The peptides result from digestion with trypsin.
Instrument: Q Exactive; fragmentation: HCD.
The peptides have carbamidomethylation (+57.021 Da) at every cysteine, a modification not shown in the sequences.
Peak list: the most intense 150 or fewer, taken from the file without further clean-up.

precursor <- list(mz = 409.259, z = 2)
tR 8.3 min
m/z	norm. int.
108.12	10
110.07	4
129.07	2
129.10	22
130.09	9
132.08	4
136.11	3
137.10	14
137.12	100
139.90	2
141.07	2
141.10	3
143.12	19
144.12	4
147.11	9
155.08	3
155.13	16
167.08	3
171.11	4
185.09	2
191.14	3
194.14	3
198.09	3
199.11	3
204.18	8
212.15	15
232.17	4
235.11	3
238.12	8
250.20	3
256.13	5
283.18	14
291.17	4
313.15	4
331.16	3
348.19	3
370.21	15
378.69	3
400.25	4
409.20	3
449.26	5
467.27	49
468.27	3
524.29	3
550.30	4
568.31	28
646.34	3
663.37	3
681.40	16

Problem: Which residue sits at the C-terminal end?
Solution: Residue: lysine (K).

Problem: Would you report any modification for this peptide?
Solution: Yes. Present: a heavy SILAC label on K1 and a heavy SILAC label on K8.

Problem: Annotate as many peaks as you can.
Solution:
155.13 y1
212.15 y2
283.18 y3
370.21 y4
467.27 y5
568.31 y6
681.40 y7
250.20 b2
137.12 y1-H2O
194.14 y2-H2O
449.26 y5-H2O
550.30 y6-H2O
400.25 prec-H2O++
238.12 internal-PSA-H2O
256.13 internal-PSA
313.15 internal-PSAG
468.27 y5 M+1

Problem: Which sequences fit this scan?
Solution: K(+8.01)LTPSAGK(+8.01)
Probability correct: 99%

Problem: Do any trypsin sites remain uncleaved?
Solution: No missed cleavages.

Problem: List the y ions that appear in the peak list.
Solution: y1, y2, y3, y4, y5, y6 and y7.

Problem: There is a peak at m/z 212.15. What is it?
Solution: The ion observed at m/z 212.15 is y2. It represents the last 2 residues (GK), charge 1+.